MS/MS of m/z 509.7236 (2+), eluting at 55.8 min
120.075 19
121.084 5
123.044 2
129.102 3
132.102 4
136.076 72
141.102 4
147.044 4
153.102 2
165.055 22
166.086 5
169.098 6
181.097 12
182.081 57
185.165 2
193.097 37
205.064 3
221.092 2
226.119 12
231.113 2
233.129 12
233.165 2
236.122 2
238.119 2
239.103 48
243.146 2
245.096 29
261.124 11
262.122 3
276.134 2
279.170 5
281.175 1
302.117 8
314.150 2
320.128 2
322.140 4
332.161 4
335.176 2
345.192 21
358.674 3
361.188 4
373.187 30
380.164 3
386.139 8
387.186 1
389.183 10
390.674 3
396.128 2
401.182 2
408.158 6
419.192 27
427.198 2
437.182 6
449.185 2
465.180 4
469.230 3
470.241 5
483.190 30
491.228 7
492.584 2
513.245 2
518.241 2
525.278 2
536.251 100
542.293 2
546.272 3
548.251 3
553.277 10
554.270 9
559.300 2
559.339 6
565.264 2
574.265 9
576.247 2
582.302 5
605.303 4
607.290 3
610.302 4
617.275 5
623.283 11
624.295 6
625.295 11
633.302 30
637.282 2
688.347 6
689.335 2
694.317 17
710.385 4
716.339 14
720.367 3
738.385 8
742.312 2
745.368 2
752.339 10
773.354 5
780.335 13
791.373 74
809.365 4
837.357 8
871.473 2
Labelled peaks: {"182.08": "y1", "239.10": "y2", "386.14": "y3", "483.19": "y4", "261.12": "b2", "332.16": "b3", "389.18": "b4", "536.25": "b5", "633.30": "b6", "780.34": "b7", "837.36": "b8", "221.09": "y2-H2O", "322.14": "y3-CH4SO", "419.19": "y4-CH4SO", "465.18": "y4-H2O", "623.28": "y6-CH4SO", "694.32": "y7-CH4SO", "791.37": "y8-CH4SO", "314.15": "b3-H2O", "518.24": "b5-H2O", "716.34": "b7-CH4SO", "233.13": "a2", "361.19": "a4", "752.34": "a7", "809.37": "a8", "141.10": "int. PA-CO", "169.10": "int. PA", "205.06": "int. M[Oxidation]G", "226.12": "int. PAG", "245.10": "int. PM[Oxidation]", "276.13": "int. AGF", "302.12": "int. PM[Oxidation]G", "373.19": "int. PAGF", "449.19": "int. GFPM[Oxidation]", "470.24": "int. PAGFP", "617.28": "int. PAGFPM[Oxidation]", "136.08": "immonium Y"}
First choice: YPAGFPM[Oxidation]GY
Posterior probability: 98%
Runners-up: none found
Modified residues: oxidation on M7; Calculated monoisotopic mass: 1017.4266 Da; Mass error: +5.9 ppm; Explained intensity: 68%; Backbone bonds with an ion: 7 of 8; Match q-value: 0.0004

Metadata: The specimen is from Homo sapiens. Conditions of this sample: strain: C1R.B*35:01; material: B-lymphoblastoid cells; genotype: transfected with HLA-B*35:01; treatment: uninfected; extract: HLA class I peptides immunopurified with W6/32 antibody; fraction: pool 5. These peptides were analyzed without prior protease digestion. Instrument: Q Exactive.